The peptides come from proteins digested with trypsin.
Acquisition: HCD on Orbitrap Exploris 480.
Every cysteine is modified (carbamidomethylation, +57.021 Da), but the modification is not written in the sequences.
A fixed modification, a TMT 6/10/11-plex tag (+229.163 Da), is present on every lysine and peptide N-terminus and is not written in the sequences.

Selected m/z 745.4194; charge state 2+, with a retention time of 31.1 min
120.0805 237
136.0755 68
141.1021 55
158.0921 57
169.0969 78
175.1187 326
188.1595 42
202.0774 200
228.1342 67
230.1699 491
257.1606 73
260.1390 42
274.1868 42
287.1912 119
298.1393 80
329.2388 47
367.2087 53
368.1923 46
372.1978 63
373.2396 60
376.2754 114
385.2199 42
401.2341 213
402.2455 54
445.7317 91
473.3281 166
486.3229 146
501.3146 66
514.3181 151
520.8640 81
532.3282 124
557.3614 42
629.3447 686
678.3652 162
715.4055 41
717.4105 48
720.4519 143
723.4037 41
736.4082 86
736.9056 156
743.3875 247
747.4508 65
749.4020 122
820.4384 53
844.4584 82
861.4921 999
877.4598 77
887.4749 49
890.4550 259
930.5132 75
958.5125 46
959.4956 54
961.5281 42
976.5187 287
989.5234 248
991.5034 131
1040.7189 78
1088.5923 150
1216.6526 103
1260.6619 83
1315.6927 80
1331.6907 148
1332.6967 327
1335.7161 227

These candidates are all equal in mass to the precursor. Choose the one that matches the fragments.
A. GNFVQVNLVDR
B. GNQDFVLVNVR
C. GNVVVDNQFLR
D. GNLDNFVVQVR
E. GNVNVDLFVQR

Final answer: D, GNLDNFVVQVR.

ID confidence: 0.99
Ions assigned: 120.0805 [immonium F]; 158.0921 [y1-NH3+]; 175.1187 [y1+]; 228.1342 [NL internal]; 230.1699 [cleaved tag]; 257.1606 [y2-NH3+]; 274.1868 [y2+]; 287.1912 [b1+]; 373.2396 [a2+]; 385.2199 [y3-NH3+]; 401.2341 [b2+]; 402.2455 [y3+]; 486.3229 [a3+]; 501.3146 [y4+]; 514.3181 [b3+]; 629.3447 [b4+]; 736.4082 [parent-H2O++]; 736.9056 [parent-NH3++]; 743.3875 [b5+]; 747.4508 [y6+]; 844.4584 [y7-NH3+]; 861.4921 [y7+]; 890.4550 [b6+]; 958.5125 [y8-H2O+]; 959.4956 [y8-NH3+]; 961.5281 [a7+]; 976.5187 [y8+]; 989.5234 [b7+]; 1088.5923 [b8+]; 1216.6526 [b9+]